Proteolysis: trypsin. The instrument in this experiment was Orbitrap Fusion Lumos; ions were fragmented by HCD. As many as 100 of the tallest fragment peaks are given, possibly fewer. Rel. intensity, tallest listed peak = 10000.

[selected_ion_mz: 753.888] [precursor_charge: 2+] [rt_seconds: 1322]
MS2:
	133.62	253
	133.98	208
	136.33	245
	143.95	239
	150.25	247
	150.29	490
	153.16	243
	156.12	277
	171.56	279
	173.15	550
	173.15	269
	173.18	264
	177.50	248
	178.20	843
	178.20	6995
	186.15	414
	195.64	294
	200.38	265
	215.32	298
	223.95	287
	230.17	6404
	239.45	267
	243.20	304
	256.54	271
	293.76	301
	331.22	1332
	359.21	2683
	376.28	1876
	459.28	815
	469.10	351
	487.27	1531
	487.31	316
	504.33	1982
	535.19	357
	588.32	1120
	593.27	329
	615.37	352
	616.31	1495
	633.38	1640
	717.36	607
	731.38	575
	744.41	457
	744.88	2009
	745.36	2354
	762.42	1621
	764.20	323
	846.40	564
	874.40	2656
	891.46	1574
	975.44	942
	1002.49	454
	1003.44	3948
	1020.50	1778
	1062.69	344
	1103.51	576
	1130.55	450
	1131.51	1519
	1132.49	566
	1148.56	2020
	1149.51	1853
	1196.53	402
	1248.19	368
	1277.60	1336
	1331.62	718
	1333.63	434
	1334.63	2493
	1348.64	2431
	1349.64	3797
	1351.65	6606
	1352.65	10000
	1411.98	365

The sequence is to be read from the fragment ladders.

Converting the precursor at m/z 753.888 (2+) to neutral mass gives 1505.761 Da.

Here is the y series, read from the C-terminus and starting from water plus a proton (19.018):
y1 376.28: +357.26 = K(+229.16)
y2 504.33: +128.05 = Q
y3 633.38: +129.05 = E
y4 762.42: +129.04 = E
y5 891.46: +129.04 = E
y6 1020.50: +129.04 = E
y7 1148.56: +128.06 = Q
End of the y ladder to MH+: 358.21 = E with the terminal +229.16

From the N-terminus, the b series, with one proton (1.007) as its origin:
b1 359.21: +358.20 = E with the terminal +229.16
b2 487.27: +128.06 = Q
b3 616.31: +129.04 = E
b4 745.36: +129.05 = E
b5 874.40: +129.04 = E
b6 1003.44: +129.04 = E
b7 1131.51: +128.07 = Q
The whole peptide (MH+ - H2O) lies 357.25 above the last b ion, matching K(+229.16)

The sequence assigned to this spectrum is [+229.1629]-EQEEEEQK[+229.1629], and its computed mass is 1505.762 Da.

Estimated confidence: 99%
Labelled peaks:
230.17 whole tag
331.22 a1
359.21 b1
376.28 y1
459.28 a2
487.27 b2
487.31 y2-NH3
504.33 y2
588.32 a3
615.37 y3-H2O
616.31 b3
633.38 y3
717.36 a4
744.41 y4-H2O
744.88 precursor-H2O++
745.36 b4
762.42 y4
846.40 a5
874.40 b5
891.46 y5
975.44 a6
1002.49 y6-H2O
1003.44 b6
1020.50 y6
1103.51 a7
1130.55 y7-H2O
1131.51 b7
1148.56 y7